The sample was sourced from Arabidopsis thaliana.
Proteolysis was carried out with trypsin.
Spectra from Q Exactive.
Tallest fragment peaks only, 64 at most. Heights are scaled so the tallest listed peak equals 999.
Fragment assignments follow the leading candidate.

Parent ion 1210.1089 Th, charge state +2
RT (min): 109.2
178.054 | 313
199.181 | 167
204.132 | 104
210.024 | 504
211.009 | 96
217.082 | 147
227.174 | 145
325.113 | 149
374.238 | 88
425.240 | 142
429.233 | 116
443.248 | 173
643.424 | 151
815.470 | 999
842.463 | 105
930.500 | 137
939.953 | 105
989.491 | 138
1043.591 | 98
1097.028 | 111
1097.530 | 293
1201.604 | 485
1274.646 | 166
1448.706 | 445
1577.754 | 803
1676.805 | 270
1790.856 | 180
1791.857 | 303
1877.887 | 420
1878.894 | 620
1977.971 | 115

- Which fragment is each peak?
  204.132: y_2 +GK, 374.238: y_4 +GL, 643.424: y_6 +RL, 815.470: y_8 +GD, 930.500: y_9 +D, 1043.591: y_10 +L, 1274.646: y_12 +C[+57.0215]A, 1448.706: y_14 +SS, 1577.754: y_15 +E, 1676.805: y_16 +V, 1790.856: y_17 +N, 1877.887: y_18 +S, 1097.028: y_21^2 +SEV, 227.174: b_2 +LI, 443.248: b_4 +SE, 842.463: b_8, 425.240: b_4-H2O, 199.181: a_2, 1201.604: p-NH3^2, 217.082: int(SE), 429.233: int(ISEV), 1791.857: y_17 isotope, 1878.894: y_18 isotope

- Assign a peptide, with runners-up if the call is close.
  1. LISEVSNVESSC[+57.0215]ALDGDRLGLGK 99%

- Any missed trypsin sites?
  The missed-cleavage count is 1, with no cut after R18.

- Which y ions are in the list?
  y2, y4, y6, y8, y9, y10, y12, y14, y15, y16, y17, y18 and y21.

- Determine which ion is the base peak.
  At m/z 815.470: y_8, corresponding to the last 8 residues (GDRLGLGK), charge 1+.

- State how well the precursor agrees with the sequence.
  The m/z should be 1210.1103 in theory, so the error is -1.2 ppm.